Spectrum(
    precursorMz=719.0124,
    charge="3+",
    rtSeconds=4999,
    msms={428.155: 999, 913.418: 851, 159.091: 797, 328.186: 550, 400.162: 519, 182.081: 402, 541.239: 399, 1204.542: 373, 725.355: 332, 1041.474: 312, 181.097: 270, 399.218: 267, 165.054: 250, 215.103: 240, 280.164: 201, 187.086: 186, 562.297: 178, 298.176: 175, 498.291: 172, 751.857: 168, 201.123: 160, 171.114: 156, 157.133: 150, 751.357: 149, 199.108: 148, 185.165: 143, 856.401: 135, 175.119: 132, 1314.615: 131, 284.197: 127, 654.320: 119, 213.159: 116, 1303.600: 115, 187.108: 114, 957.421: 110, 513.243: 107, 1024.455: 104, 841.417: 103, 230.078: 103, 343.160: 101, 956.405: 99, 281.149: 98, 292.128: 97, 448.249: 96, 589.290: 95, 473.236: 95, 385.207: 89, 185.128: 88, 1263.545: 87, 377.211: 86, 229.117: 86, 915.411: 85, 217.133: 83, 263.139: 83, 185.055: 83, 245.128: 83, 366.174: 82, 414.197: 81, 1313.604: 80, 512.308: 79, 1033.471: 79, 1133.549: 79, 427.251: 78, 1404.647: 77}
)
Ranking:
#1 SN[Ammonia-loss]GWILPTVYQGMYNATTR [70%]
Fragment assignments:
- imm. W, 159.091
- int. PT-CO, 171.114
- y1, 175.119
- int. PT-H2O, 181.097
- b2, 185.055
- int. PT, 199.108
- int. TV, 201.123
- int. VY, 263.139
- int. PTV-H2O, 280.164
- int. YQ, 292.128
- int. PTV, 298.176
- y3, 377.211
- a4, 400.162
- b4, 428.155
- y4, 448.249
- a5, 513.243
- b5, 541.239
- y5, 562.297
- b6, 654.320
- y6, 725.355
- y13++, 751.357
- y13++ 13C, 751.857
- y7, 856.401
- y8, 913.418
- y9-NH3, 1024.455
- y9, 1041.474
- y10, 1204.542
- y11, 1303.600
- y12, 1404.647

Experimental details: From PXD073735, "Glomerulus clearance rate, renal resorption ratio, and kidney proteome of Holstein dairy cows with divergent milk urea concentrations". The sample originates from Bos taurus. The protease here was trypsin. Recorded on Q Exactive HF.